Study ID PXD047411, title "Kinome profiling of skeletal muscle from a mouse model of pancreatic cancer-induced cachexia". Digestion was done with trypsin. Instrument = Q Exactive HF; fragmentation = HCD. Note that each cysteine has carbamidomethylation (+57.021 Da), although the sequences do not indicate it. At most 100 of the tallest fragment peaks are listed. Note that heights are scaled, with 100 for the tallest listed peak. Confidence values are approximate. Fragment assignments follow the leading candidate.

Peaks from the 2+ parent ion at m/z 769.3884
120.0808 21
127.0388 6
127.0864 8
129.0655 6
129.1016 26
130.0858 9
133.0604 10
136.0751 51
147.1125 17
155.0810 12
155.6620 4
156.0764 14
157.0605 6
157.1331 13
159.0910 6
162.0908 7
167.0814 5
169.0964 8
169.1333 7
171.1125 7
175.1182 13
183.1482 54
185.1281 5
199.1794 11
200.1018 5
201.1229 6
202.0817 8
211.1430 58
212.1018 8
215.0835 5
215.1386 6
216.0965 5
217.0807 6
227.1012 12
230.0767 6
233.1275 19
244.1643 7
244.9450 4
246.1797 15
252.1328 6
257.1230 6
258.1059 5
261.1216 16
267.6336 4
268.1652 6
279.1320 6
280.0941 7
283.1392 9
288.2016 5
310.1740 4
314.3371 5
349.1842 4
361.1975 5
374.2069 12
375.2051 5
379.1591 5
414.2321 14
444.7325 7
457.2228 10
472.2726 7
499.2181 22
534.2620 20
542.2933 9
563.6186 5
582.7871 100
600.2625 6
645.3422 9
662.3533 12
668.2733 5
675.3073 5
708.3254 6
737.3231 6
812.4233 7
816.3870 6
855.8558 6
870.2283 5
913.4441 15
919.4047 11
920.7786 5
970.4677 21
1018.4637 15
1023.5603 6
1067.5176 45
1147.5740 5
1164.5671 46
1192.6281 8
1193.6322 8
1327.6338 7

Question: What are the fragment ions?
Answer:
147.1125,y1
246.1797,y2
472.2726,y4
816.3870,y7
913.4441,y8
457.2228,y8++
970.4677,y9
1067.5176,y10
534.2620,y10++
1164.5671,y11
582.7871,y11++
1327.6338,y12
211.1430,b2
374.2069,b3
129.1016,y1-H2O
130.0858,y1-NH3
183.1482,a2
127.0864,int. PG-CO
155.0810,int. PG
227.1012,int. PE
233.1275,int. YP-CO
252.1328,int. PPG
261.1216,int. YP
349.1842,int. PPGP
668.2733,int. PPSCPE
136.0751,imm(Y)

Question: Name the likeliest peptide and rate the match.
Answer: PIYPPGPPSCPEVK
Posterior probability: 99%
Also possible: n/a

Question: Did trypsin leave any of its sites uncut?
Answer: Count: 0.

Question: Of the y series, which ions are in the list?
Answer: y1, y2, y4, y7, y8, y9, y10, y11 and y12.